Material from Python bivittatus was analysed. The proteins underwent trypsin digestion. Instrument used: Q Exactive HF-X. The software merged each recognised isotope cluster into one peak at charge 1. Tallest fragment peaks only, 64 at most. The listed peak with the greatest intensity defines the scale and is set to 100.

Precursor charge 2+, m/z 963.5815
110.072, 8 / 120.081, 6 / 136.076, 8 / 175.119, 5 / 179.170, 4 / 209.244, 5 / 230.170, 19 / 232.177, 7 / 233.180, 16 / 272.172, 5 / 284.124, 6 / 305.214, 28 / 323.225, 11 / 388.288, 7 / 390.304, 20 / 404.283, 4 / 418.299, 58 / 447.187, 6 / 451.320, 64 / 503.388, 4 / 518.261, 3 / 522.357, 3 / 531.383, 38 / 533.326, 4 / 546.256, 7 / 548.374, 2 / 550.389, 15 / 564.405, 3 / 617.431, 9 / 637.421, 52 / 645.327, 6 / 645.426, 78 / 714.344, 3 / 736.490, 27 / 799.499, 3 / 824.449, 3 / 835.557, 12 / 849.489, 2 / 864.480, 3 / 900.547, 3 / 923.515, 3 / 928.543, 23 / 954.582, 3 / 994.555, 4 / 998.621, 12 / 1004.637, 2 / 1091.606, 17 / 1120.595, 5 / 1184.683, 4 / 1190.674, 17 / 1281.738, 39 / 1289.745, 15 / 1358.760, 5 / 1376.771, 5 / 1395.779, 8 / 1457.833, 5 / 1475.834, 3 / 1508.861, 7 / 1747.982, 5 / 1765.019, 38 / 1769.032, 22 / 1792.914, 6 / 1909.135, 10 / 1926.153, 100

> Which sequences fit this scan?
#1 (tmtpro)-LLNPGEYVVSVK(tmtpro) 99%

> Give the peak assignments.
1926.15: p+; 645.43: b3+; 451.32: y1+; 418.30: b1+; 637.42: y3+; 1281.74: y9+; 531.38: b2+; 305.21: whole tag; 736.49: y4+; 928.54: b6+; 390.30: a1+; 1190.67: b8+; 1091.61: b7+; 550.39: y2+; 1289.75: b9+; 835.56: y5+; 998.62: y6+; 617.43: a3+; 136.08: immonium Y; 1395.78: y10+; 546.26: PGEYV internal; 1508.86: y11+; 447.19: PGEY internal; 645.33: PGEYVV internal; 284.12: PGE internal; 1376.77: b10+; 1358.76: b10-H2O+; 1457.83: b11-H2O+; 503.39: a2+; 1184.68: y8+; 900.55: a6+; 799.50: b5+; 1475.83: b11+; 954.58: p-H2O++